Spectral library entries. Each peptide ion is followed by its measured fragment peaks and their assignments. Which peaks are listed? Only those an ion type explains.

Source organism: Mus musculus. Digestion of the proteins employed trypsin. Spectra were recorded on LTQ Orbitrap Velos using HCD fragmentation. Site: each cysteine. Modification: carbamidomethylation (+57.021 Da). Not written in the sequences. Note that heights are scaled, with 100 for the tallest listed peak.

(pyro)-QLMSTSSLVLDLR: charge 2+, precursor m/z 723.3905
101.071   8 imm(Q)
104.053   36 imm(M)
158.092   6 y1-NH3
171.076   16 ST-H2O internal
173.128   20 SL-CO internal
175.119   35 y1
183.113   5 SL-H2O internal
189.086   5 ST internal
197.127   10 a2
201.123   23 SL internal
271.176   6 y2-NH3
288.203   100 y2
356.161   29 b3
403.230   9 y3
425.188   8 b4-H2O
443.197   6 b4
516.320   11 y4
526.234   8 b5-H2O
613.276   5 b6-H2O
615.386   16 y5
728.458   9 y6
815.508   15 y7
902.528   26 y8
1003.558   9 y9
1090.590   7 y10
Estimated confidence: 0.99

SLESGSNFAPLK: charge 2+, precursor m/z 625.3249
87.055   5 imm(N)
102.055   6 imm(E)
120.081   5 imm(F)
129.102   14 y1-H2O
130.086   7 y1-NH3
147.112   18 y1
169.097   3 AP internal
173.128   100 a2
183.113   6 b2-H2O
183.150   9 PL-CO internal
199.070   3 ES-H2O internal
201.123   30 b2
211.143   8 PL internal
217.083   2 ES internal
260.196   8 y2
330.164   3 b3
357.249   41 y3
428.287   11 y4
575.349   4 y5
833.452   3 y8
920.485   6 y9
1049.535   4 y10
Estimated confidence: 0.99

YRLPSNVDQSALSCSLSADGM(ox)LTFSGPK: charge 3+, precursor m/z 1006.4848
211.145   12 LP internal
226.157   12 y2-H2O
244.093   29 DQ internal
244.166   31 y2
248.070   19 SC internal
301.188   41 y3
303.142   23 b2-NH3
320.173   24 b2
388.220   65 y4
398.207   13 PSNV internal
433.254   29 b3
513.232   19 PSNVD internal
535.287   50 y5
571.785   21 b10-H2O++
607.301   19 b11-H2O++
616.303   16 b11++
636.335   59 y6
731.382   33 b6
749.420   38 y7
802.456   30 a7
830.454   42 b7
889.475   69 y9-CH4SO
945.478   100 b8
953.474   32 y9
1004.504   58 y10-CH4SO
1068.504   36 y10
1073.537   28 b9
1075.541   57 y11-CH4SO
1132.572   12 a10
1139.544   28 y11
1142.562   15 b10-H2O
1160.580   27 b10
1162.578   96 y12-CH4SO
1203.610   42 a11
1226.577   46 y12
1231.611   65 b11
1275.665   21 y13-CH4SO
1316.691   40 a12
1344.690   38 b12
1413.725   13 b13-H2O
Estimated confidence: 0.99